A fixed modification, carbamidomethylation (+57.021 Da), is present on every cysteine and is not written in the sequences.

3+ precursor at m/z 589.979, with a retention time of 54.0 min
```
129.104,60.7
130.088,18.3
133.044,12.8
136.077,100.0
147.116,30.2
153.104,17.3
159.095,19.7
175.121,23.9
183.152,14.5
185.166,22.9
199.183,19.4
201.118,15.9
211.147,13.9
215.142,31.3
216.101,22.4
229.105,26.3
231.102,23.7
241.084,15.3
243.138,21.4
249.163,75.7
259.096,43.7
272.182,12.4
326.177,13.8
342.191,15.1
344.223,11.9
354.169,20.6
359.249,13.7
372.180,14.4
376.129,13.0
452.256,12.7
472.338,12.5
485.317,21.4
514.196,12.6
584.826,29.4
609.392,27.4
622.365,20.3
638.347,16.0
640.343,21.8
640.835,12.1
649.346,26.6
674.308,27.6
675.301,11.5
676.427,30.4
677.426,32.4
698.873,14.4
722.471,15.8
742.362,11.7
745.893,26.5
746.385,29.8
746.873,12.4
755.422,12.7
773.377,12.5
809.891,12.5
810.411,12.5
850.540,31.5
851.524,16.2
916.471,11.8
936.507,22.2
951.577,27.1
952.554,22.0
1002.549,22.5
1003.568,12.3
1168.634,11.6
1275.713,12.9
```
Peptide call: EEIVEGCTGALHILAR (0.99)
Mods: only the fixed ones
Elemental formula: C75H126N22O25S
Monoisotopic mass: 1766.8985 Da
Intensity explained: 30%
Precursor neutral mass: 1766.915 Da
Termini: one end was not made by the enzyme
Stretches of unproven order: G6-C7, G9-A10, L14-A15
Peaks accounted for: C(cam) immonium 133.044; y1 175.121; a2 231.102; b2-H2O 241.084; b2 259.096; b3-H2O 354.169; y3 359.249; b3 372.180; internal GCTG 376.129; y4 472.338; y11 2+ 584.826; y5 609.392; y12-H2O 2+ 640.343; y12-NH3 2+ 640.835; y12 2+ 649.346; y13 2+ 698.873; y6 722.471; y14 2+ 755.422; y8 850.540; y9 951.577; y11 1168.634

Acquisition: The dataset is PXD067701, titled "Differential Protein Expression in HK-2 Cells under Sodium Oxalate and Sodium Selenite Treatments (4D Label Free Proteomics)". The sample analysed here came from Homo sapiens. Sample conditions: strain: HK-2; material: cells. Protease used: trypsin. MS2 spectra: HCD, acquired on Q Exactive.